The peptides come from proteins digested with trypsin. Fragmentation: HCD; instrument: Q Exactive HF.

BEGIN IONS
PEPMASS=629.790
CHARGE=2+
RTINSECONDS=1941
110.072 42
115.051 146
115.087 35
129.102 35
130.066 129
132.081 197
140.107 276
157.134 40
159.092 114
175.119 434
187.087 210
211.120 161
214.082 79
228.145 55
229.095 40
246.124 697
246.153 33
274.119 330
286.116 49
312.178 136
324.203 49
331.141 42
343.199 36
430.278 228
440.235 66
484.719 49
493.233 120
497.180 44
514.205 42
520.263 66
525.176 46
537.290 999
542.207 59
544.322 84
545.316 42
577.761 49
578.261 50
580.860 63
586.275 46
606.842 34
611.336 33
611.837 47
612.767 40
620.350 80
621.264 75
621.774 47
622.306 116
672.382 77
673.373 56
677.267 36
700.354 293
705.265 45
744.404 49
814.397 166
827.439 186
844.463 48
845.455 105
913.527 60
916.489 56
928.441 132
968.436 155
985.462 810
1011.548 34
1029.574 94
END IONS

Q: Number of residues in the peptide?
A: Number of residues: 10.

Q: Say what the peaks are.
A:
110.072	imm(H)
159.092	imm(W)
175.119	y1
229.095	int NN
246.124	a2
274.119	b2
286.116	int GNN
312.178	y2
331.141	b3
440.235	y3
484.719	y8-NH3^2
493.233	y8^2
520.263	y4-NH3
537.290	y4
577.761	y9-NH3^2
578.261	y9-NH3^2 iso1
586.275	y9^2
700.354	y5
705.265	b6-NH3
814.397	y6
928.441	y7
968.436	y8-NH3
985.462	y8

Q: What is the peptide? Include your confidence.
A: SWGNNYPQHR
Assignment confidence: 99%
Alternative assignments: none

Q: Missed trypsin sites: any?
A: Zero missed sites.

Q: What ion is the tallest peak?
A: The identity of the m/z 537.290 peak is y4: the last 4 residues (PQHR), charge 1+.

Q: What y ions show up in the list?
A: y1, y2, y3, y4, y5, y6, y7, y8 and y9.